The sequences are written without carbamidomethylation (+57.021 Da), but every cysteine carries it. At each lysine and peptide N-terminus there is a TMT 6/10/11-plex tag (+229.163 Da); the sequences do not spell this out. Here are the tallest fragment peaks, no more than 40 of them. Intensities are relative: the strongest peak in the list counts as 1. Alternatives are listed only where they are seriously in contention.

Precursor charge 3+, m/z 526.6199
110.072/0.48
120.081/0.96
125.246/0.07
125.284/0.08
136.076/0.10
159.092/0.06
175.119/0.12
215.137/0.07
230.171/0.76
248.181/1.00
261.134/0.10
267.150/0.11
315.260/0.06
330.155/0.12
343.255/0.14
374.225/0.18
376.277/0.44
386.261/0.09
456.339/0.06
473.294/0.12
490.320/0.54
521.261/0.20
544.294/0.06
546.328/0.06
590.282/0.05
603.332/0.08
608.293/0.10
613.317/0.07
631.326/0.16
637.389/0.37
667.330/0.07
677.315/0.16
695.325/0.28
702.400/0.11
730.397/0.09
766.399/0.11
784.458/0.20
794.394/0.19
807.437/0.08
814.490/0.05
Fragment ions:
376.28  y1
490.32  y2
637.39  y3
784.46  y4
631.33  y9 2+
374.23  b2
521.26  b3
608.29  b4
695.33  b5
794.39  b6
473.29  y2-NH3
544.29  b4-CH4SO
590.28  b4-H2O
677.32  b5-H2O
730.40  b6-CH4SO
667.33  a5
766.40  a6
120.08  immonium F
230.17  whole tag
Leading candidate: SGM(+15.99)SSVFFNK, 0.99
Modified residues: oxidation on M3; Formula: C65[13C]8H114N14[15N]2O20S; Error: +3.4 ppm; Intensity explained: 62%; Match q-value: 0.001; From protein: 10-formyltetrahydrofolate dehydrogenase (aldh1l1, A0A8C5B7S4); Protein positions: 721-730

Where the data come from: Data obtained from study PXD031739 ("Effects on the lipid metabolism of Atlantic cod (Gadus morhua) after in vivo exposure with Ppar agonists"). Organism of origin: Gadus morhua. Juvenile male Atlantic cod were injected with the Ppar agonists WY-14,643 or GW501516 at low and high dose, or with solvent control. Liver proteomics with TMT 10-plex labelling was used to study effects on lipid metabolism. Conditions of this sample: material: liver. The sample was digested using trypsin. Acquisition: HCD on Q Exactive.